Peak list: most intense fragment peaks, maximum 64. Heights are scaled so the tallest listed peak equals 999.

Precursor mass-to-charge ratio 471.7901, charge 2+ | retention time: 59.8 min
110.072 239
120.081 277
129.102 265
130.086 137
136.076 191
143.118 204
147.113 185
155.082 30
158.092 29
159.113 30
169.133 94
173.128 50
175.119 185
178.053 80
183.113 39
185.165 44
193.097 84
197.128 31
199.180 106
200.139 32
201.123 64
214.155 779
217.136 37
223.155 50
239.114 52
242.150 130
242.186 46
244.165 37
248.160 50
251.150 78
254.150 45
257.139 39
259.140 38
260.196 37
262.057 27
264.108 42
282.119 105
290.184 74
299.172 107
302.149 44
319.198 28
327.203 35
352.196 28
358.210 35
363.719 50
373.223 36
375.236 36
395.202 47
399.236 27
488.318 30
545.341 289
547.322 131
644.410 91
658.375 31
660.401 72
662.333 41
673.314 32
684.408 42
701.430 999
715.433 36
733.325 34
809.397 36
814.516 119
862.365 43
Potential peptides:
1) (cam)-ALGVGLVTR - 0.85
Formula: C41H75N13O12; Calculated monoisotopic mass: 941.5658 Da; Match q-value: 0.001; Taxon: Tenebrio molitor; Order not fixed by the main ion series: V7-T8
Fragment ions: {"y7": 701.430, "a2": 214.155, "y5": 545.341, "y1": 175.119, "b2": 242.150, "y8": 814.516, "b3": 299.172, "y6": 644.410, "int VT": 201.123, "int VT-CO": 173.128, "y7-NH3": 684.408, "int VT-H2O": 183.113, "y2-NH3": 259.140, "y3": 375.236, "y3-NH3": 358.210, "int LGVG": 327.203, "y4": 488.318, "y1-NH3": 158.092}

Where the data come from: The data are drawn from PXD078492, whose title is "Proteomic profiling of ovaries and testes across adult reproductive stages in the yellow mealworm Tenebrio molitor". The sample was taken from Tenebrio molitor. Sample details: material: ovary; time: 1 days post-eclosion. Proteins were digested with trypsin. Spectra were recorded on Q Exactive HF using HCD fragmentation.